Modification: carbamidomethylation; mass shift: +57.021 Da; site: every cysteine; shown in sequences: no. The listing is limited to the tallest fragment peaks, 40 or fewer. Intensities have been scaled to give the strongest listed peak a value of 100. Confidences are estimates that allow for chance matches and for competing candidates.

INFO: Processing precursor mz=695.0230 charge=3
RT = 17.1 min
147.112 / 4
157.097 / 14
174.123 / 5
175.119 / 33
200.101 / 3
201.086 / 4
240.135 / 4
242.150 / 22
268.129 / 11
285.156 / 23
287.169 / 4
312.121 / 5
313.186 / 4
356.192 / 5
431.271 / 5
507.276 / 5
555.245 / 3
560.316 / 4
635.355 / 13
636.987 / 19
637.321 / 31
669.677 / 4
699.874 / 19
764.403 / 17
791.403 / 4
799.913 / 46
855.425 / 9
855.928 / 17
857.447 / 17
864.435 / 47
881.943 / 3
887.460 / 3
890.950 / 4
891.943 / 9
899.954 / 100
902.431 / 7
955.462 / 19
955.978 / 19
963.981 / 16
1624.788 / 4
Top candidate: [Carbamyl]-LQAEAEEQKRPAEEQKR
Est. probability: 0.99
Close rivals: n/a
Modified residues: carbamylation on the N-terminus; From protein: LIM domain only protein 7 (LMO7, Q8WWI1); Residues: 1363-1379; Protein's organism: Homo sapiens; Precursor neutral mass: 2082.047 Da; Order taken from the database: Q8-K9, P11-E13, Q15-K16
Assigned peaks:
147.112 / 4 = unassigned
157.097 / 14 = b1
174.123 / 5 = unassigned
175.119 / 33 = y1
200.101 / 3 = internal QA
201.086 / 4 = internal AE
240.135 / 4 = unassigned
242.150 / 22 = unassigned
268.129 / 11 = b2-17
285.156 / 23 = b2
287.169 / 4 = unassigned
312.121 / 5 = unassigned
313.186 / 4 = unassigned
356.192 / 5 = b3
431.271 / 5 = y3
507.276 / 5 = y8(2+)
555.245 / 3 = unassigned
560.316 / 4 = y4
635.355 / 13 = y10(2+)
636.987 / 19 = unassigned
637.321 / 31 = unassigned
669.677 / 4 = unassigned
699.874 / 19 = y11(2+)
764.403 / 17 = y12(2+)
791.403 / 4 = y13-17(2+)
799.913 / 46 = y13(2+)
855.425 / 9 = y14-18(2+)
855.928 / 17 = y14-17(2+)
857.447 / 17 = y7
864.435 / 47 = y14(2+)
881.943 / 3 = unassigned
887.460 / 3 = unassigned
890.950 / 4 = y15-18(2+)
891.943 / 9 = unassigned
899.954 / 100 = y15(2+)
902.431 / 7 = unassigned
955.462 / 19 = y16-17(2+)
955.978 / 19 = unassigned
963.981 / 16 = y16(2+)
1624.788 / 4 = unassigned

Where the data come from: The sample material stems from Homo sapiens. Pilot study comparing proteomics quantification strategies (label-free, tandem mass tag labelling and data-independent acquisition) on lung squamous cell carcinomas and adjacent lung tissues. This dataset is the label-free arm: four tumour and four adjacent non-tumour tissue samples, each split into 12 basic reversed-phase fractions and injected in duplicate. Sample details: material: lung tissue; clinical group: adjacent non-tumor lung; method: label-free LC-MS/MS, Q Exactive, basic reversed-phase fractionation; fraction: bRPLC fraction 09. Digestion protease: trypsin. Fragmentation technique: HCD.